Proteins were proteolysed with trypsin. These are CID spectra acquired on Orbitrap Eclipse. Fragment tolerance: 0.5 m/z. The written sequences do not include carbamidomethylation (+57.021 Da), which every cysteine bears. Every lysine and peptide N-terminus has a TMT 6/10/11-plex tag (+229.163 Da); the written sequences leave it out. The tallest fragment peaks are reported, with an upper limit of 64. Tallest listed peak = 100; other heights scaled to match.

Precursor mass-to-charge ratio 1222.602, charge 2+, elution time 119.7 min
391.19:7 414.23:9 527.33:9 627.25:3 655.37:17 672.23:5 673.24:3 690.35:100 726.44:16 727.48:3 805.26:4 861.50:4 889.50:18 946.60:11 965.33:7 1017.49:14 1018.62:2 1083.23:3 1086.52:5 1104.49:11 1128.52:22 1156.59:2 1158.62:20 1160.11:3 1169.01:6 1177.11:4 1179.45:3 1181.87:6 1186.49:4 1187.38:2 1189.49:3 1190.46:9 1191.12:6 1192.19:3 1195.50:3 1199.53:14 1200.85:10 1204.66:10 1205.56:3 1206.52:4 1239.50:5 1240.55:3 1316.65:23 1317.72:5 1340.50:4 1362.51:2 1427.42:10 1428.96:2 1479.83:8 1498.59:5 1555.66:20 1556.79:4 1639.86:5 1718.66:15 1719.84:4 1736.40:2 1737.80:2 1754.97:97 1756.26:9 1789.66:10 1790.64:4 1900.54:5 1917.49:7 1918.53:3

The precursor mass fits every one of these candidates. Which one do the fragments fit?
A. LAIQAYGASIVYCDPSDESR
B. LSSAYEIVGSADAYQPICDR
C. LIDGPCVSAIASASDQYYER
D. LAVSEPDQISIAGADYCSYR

Selected: A, LAIQAYGASIVYCDPSDESR. The b and y ions that match come to 24 for A, 1 for B, 2 for C and 1 for D.

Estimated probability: 99%
Peaks accounted for:
ion	m/z
y3	391.19
b2	414.23
b3	527.33
a4	627.25
b4	655.37
y6-H2O	672.23
y6	690.35
b5	726.44
b5+i	727.48
y7	805.26
a6	861.50
b6	889.50
b7	946.60
y8	965.33
b8	1017.49
b8+i	1018.62
b9-H2O	1086.52
b9	1104.49
y9	1128.52
b10-H2O	1199.53
b11	1316.65
b11+i	1317.72
y11	1340.50
y12	1427.42
b12	1479.83
y13	1498.59
y14	1555.66
y14+i	1556.79
b13	1639.86
y15	1718.66
y15+i	1719.84
b14-NH3	1737.80
b14	1754.97
y16	1789.66
y16+i	1790.64